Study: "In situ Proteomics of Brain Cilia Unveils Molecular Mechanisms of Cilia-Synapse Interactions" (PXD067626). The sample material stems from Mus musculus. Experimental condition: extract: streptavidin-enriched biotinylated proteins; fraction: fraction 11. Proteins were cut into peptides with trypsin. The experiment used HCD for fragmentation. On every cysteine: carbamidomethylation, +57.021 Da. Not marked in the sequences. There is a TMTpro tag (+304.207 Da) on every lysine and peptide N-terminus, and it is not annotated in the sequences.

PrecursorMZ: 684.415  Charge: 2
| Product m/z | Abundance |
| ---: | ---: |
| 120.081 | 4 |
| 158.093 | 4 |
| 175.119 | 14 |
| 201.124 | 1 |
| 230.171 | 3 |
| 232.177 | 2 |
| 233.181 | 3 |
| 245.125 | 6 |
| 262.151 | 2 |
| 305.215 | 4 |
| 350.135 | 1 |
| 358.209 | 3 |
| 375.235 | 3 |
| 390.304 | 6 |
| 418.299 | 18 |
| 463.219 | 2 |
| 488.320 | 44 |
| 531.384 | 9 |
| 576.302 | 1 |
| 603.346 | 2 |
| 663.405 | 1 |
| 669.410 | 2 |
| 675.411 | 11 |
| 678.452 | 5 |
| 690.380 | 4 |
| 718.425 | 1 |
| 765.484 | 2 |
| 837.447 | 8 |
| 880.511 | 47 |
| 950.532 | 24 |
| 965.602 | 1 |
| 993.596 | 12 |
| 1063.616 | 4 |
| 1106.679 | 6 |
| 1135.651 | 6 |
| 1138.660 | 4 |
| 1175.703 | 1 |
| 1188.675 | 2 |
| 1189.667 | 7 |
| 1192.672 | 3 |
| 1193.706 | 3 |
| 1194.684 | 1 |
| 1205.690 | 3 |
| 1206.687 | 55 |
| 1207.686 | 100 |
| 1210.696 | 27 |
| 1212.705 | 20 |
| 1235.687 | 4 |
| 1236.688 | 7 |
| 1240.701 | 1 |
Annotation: 120.081: Imm-F, 158.093: y1-NH3+, 175.119: y1+, 201.124: internal LS, 245.125: y2-NH3+, 262.151: y2+, 305.215: intact tag, 350.135: internal FSD, 358.209: y3-NH3+, 375.235: y3+, 390.304: a1+, 418.299: b1+, 463.219: internal LFSD, 488.320: y4+, 531.384: b2+, 603.346: y5+, 675.411: p-H2O++, 678.452: b3+, 690.380: y6+, 765.484: b4+, 837.447: y7+, 880.511: b5+, 950.532: y8+, 965.602: a6+, 993.596: b6+, 1106.679: b7+, 1175.703: b8-H2O+, 1193.706: b8+
Rank 1: ILFSDILSR
Probability correct: 99%
PTMs: only the fixed ones; Elemental formula: C57[13C]7H107N13[15N]2O17; Calculated monoisotopic mass: 1366.8145 Da; Bond coverage: 8 of 8; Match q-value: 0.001